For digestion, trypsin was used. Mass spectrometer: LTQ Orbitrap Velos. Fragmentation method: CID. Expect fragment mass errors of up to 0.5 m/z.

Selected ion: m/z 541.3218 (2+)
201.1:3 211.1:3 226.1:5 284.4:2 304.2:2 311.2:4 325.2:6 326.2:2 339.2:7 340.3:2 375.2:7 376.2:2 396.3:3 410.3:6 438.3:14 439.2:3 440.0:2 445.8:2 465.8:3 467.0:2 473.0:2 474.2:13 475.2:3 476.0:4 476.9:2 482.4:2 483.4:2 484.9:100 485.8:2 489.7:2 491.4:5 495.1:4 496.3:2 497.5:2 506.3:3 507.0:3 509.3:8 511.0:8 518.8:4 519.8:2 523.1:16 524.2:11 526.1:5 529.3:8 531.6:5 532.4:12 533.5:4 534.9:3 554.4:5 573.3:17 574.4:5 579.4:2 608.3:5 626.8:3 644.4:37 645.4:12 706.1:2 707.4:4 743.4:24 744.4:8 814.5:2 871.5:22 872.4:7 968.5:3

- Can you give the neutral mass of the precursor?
  Taking the proton mass 1.00728 off the m/z and then multiplying by 2 gives 1080.629 Da.

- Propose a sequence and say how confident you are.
    LPGAVAVVAER | 99%

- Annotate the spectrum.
  y10^2+ = 484.9, y6 = 644.4, y7 = 743.4, y9 = 871.5, y5 = 573.3, b5 = 438.3, y4 = 474.2, precursor-H2O^2+ = 532.4, y6 isotope = 645.4, y7 isotope = 744.4, b6 = 509.3, y9 isotope = 872.4, b4 = 339.2, y3 = 375.2, a5 = 410.3, b6-H2O = 491.4, y5 isotope = 574.4, b7 = 608.3, a4 = 311.2, b8 = 707.4, b5 isotope = 439.2, y10 = 968.5, y4 isotope = 475.2, b2 = 211.1, y3 isotope = 376.2, y8 = 814.5, y2 = 304.2

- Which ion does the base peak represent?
  m/z 484.9 = y10^2+; the last 10 residues (PGAVAVVAER), charge 2+.

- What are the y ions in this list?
  y2, y3, y4, y5, y6, y7, y8, y9 and y10.

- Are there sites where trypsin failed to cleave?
  Missed sites: 0.

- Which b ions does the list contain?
  b2, b4, b5, b6, b7 and b8.